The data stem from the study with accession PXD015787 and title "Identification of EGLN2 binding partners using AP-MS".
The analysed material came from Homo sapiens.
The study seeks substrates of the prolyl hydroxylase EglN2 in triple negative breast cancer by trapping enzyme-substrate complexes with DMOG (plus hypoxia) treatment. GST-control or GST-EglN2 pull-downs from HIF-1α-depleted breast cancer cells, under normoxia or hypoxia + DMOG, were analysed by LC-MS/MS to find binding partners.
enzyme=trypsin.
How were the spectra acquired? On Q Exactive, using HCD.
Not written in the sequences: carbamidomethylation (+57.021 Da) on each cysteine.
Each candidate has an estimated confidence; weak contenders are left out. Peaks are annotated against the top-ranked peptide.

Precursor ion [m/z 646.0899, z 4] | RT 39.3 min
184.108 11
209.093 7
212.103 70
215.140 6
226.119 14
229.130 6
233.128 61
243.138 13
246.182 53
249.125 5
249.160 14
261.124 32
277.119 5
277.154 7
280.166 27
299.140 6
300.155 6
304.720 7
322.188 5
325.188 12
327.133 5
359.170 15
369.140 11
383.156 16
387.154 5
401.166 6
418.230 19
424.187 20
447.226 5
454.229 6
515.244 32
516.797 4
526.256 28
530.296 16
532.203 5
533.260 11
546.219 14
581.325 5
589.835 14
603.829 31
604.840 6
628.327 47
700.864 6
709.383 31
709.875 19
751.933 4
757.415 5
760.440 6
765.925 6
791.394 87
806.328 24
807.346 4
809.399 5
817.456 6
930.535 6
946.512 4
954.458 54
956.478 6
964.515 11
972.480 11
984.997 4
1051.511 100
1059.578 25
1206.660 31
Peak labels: none
Best match: unidentified
Observed mass: 2580.330 Da